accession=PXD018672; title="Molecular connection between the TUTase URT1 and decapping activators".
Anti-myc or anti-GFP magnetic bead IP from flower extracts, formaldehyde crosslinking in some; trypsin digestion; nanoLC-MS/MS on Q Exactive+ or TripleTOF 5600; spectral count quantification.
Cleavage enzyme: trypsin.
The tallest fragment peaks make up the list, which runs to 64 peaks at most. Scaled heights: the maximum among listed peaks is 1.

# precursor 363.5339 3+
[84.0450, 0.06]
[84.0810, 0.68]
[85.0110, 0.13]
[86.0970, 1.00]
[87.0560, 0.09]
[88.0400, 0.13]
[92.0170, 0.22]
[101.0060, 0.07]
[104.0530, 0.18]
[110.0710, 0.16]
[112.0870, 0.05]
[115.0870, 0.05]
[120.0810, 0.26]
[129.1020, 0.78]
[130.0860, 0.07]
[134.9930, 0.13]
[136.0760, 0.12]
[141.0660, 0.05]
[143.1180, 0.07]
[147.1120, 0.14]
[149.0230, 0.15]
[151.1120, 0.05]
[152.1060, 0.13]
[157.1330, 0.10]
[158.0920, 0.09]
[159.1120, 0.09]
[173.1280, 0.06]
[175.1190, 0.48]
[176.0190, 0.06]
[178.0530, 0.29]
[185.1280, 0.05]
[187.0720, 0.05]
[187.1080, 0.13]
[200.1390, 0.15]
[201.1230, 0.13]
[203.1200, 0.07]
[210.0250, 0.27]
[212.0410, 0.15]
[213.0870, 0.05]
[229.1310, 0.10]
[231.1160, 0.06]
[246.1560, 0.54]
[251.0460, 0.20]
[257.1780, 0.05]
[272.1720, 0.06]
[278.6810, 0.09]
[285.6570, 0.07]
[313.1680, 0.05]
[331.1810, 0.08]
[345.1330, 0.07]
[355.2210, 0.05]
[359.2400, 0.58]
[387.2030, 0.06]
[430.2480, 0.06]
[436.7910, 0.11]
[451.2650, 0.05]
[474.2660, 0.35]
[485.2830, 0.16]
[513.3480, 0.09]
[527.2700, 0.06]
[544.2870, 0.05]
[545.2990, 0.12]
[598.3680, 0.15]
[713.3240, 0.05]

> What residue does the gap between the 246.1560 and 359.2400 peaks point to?
Spacing 113.0840 -> leucine or isoleucine (L/I), residue mass 113.0841.

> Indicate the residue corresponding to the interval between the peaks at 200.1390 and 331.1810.
Peak-to-peak difference 131.0420; matches methionine (M), residue mass 131.0405.

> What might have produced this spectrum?
AKMVNADLAR (99%)

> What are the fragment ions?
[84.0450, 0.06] ?
[84.0810, 0.68] K-NH3 immonium
[85.0110, 0.13] ?
[86.0970, 1.00] L/I immonium
[87.0560, 0.09] N immonium
[88.0400, 0.13] D immonium
[92.0170, 0.22] ?
[101.0060, 0.07] ?
[104.0530, 0.18] M immonium
[110.0710, 0.16] ?
[112.0870, 0.05] R-NH3 immonium
[115.0870, 0.05] ?
[120.0810, 0.26] ?
[129.1020, 0.78] ?
[130.0860, 0.07] ?
[134.9930, 0.13] ?
[136.0760, 0.12] ?
[141.0660, 0.05] ?
[143.1180, 0.07] ?
[147.1120, 0.14] ?
[149.0230, 0.15] ?
[151.1120, 0.05] ?
[152.1060, 0.13] ?
[157.1330, 0.10] ?
[158.0920, 0.09] y1-NH3
[159.1120, 0.09] ?
[173.1280, 0.06] ?
[175.1190, 0.48] y1
[176.0190, 0.06] ?
[178.0530, 0.29] ?
[185.1280, 0.05] ?
[187.0720, 0.05] ?
[187.1080, 0.13] ?
[200.1390, 0.15] b2
[201.1230, 0.13] ?
[203.1200, 0.07] ?
[210.0250, 0.27] ?
[212.0410, 0.15] ?
[213.0870, 0.05] ?
[229.1310, 0.10] y2-NH3
[231.1160, 0.06] ?
[246.1560, 0.54] y2
[251.0460, 0.20] ?
[257.1780, 0.05] ?
[272.1720, 0.06] ?
[278.6810, 0.09] ?
[285.6570, 0.07] ?
[313.1680, 0.05] b3-H2O
[331.1810, 0.08] b3
[345.1330, 0.07] ?
[355.2210, 0.05] ?
[359.2400, 0.58] y3
[387.2030, 0.06] ?
[430.2480, 0.06] b4
[436.7910, 0.11] ?
[451.2650, 0.05] ?
[474.2660, 0.35] y4
[485.2830, 0.16] ?
[513.3480, 0.09] ?
[527.2700, 0.06] b5-NH3
[544.2870, 0.05] b5
[545.2990, 0.12] y5
[598.3680, 0.15] ?
[713.3240, 0.05] b7-NH3